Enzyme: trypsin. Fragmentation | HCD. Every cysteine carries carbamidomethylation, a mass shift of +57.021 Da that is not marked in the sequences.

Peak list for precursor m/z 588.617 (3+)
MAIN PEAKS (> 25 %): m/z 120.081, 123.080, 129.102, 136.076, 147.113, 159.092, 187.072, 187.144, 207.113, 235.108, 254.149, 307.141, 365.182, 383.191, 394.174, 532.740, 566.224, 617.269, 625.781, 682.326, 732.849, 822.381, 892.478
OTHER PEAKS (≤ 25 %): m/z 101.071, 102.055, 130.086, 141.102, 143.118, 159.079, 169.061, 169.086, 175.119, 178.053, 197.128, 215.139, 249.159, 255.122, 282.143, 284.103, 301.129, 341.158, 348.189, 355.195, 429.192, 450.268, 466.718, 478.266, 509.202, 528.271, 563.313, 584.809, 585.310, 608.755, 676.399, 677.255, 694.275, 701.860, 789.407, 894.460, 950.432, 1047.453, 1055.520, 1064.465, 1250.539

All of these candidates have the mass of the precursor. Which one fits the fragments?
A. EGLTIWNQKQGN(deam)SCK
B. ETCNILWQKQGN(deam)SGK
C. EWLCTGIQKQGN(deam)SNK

A = EGLTIWNQKQGN(deam)SCK.

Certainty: very strong, 99%
Fragment matches:
| m/z | ion |
|---|---|
| 147.113 | y1 |
| 307.141 | y2 |
| 394.174 | y3 |
| 509.202 | y4 |
| 566.224 | y5 |
| 694.275 | y6 |
| 822.381 | y7 |
| 950.432 | y8 |
| 1064.465 | y9 |
| 532.740 | y9++ |
| 1250.539 | y10 |
| 625.781 | y10++ |
| 682.326 | y11++ |
| 732.849 | y12++ |
| 187.072 | b2 |
| 129.102 | y1-H2O |
| 130.086 | y1-NH3 |
| 677.255 | y6-NH3 |
| 466.718 | y8-H2O++ |
| 1047.453 | y9-NH3 |
| 617.269 | y10-NH3++ |
| 169.061 | b2-H2O |
| 282.143 | b3-H2O |
| 383.191 | b4-H2O |
| 102.055 | a1 |
| 159.079 | a2 |
| 187.144 | internal-LT-CO |
| 197.128 | internal-LT-H2O |
| 215.139 | internal-LT |
| 301.129 | internal-WN |
| 101.071 | imm Q |
| 159.092 | imm W |